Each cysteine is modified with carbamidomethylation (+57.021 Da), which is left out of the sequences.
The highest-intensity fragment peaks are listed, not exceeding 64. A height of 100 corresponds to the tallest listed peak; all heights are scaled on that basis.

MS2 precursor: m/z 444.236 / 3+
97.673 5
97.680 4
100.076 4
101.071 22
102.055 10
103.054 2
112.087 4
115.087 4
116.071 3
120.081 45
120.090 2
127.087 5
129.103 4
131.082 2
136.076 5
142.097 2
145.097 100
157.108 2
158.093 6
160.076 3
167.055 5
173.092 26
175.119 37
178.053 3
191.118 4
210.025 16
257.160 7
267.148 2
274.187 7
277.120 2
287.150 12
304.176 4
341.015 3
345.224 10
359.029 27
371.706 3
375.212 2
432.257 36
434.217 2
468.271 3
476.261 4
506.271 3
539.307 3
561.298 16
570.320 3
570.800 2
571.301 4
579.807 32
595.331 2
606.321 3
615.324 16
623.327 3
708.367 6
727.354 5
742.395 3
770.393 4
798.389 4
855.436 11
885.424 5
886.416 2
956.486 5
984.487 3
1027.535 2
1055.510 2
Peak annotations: 102.055 -> immonium E, 112.087 -> immonium R-NH3, 120.081 -> immonium F, 145.097 -> a(2), 157.108 -> y(1)-H2O, 158.093 -> y(1)-NH3, 173.092 -> b(2), 175.119 -> y(1), 257.160 -> y(2)-NH3, 274.187 -> y(2), 277.120 -> int FE, 304.176 -> int FR, 345.224 -> y(3), 375.212 -> int AFR, 432.257 -> y(4), 476.261 -> b(4), 506.271 -> y(8)++, 561.298 -> y(5), 570.800 -> y(9)-H2O++, 579.807 -> y(9)++, 595.331 -> a(5), 606.321 -> y(10)-H2O++, 615.324 -> y(10)++, 623.327 -> b(5), 708.367 -> y(6), 770.393 -> b(6), 855.436 -> y(7)
First choice: TAFRFFESAVR (prob. 99%)
Modifications: none | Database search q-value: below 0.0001 | Organism: Leishmania tarentolae | Precursor neutral mass: 1329.686 Da

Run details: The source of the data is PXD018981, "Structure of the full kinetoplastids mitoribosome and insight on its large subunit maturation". The study's record names Leishmania tarentolae and Trypanosoma cruzi cruzi. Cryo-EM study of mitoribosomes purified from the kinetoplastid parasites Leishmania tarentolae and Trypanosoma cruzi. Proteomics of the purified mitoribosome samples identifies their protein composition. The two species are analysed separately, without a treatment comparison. Protease used: trypsin. Peptides were fragmented with HCD and the spectra were recorded on Q Exactive.